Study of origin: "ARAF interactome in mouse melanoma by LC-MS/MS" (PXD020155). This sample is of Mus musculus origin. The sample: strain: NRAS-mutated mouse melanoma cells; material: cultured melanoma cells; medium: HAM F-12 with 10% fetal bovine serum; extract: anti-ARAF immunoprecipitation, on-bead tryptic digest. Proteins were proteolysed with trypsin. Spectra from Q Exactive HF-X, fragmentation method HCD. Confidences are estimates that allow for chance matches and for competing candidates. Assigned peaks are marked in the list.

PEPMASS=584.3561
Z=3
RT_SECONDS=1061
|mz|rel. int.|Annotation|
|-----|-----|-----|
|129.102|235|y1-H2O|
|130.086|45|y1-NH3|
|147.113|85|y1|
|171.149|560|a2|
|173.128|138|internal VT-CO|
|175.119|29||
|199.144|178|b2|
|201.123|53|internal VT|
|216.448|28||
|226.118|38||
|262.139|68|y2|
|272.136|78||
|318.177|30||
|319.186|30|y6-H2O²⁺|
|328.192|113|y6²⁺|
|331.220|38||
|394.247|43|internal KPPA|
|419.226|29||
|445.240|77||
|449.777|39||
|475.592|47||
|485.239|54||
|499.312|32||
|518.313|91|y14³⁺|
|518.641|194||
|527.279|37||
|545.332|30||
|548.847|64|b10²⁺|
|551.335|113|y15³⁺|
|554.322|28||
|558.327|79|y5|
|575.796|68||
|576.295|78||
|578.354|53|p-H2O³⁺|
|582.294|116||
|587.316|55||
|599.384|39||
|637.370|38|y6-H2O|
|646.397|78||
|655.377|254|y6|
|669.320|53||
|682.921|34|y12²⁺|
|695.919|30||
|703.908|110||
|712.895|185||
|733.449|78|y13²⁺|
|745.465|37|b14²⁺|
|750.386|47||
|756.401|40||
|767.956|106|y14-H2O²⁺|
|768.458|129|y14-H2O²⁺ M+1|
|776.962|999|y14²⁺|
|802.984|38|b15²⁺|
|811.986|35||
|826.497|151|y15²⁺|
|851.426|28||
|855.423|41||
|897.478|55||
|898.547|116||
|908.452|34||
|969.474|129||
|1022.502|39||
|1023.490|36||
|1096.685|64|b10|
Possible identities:
#1 VVSTKRPVTKPPAKDK (confidence 99%)
Molecular formula: C78H139N23O22; Theoretical neutral mass: 1750.0465 Da; Mass error: -0.0 ppm; Share of listed intensity explained: 64%; Backbone bonds with an ion: 8 of 15; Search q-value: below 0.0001; Source protein: HECT domain E3 ubiquitin protein ligase 4 (Hectd4, E9Q2E4); Species: Mus musculus; Stretches of unproven order: K5-K10, P12-K14